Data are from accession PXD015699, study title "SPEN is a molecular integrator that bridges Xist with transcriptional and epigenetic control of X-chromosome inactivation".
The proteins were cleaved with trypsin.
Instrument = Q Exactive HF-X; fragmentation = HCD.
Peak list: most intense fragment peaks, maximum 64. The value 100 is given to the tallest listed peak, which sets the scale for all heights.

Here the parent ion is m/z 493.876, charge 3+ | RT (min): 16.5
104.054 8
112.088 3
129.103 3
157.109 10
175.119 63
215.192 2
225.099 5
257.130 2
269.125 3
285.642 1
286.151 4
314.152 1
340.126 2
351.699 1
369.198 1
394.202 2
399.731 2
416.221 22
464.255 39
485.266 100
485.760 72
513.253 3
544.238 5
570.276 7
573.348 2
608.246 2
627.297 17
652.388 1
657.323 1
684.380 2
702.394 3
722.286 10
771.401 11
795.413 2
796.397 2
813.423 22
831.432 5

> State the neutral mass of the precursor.
1478.606 Da, calculated as (m/z − 1.00728) × 3.

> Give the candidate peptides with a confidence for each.
SHDGPGGNMGGSGGHR [confident]

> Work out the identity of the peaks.
104.054 -> imm M, 112.088 -> imm R-NH3, 157.109 -> y1-H2O, 175.119 -> y1, 225.099 -> b2, 257.130 -> y5++, 269.125 -> int GPGG, 285.642 -> y6++, 314.152 -> y7++, 340.126 -> b3, 369.198 -> y3, 513.253 -> y5, 570.276 -> y6, 608.246 -> b7, 627.297 -> y7, 722.286 -> b8

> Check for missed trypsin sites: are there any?
Missed cleavages: none.

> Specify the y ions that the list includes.
y1, y3, y5, y6 and y7.

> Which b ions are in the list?
b2, b3, b7 and b8.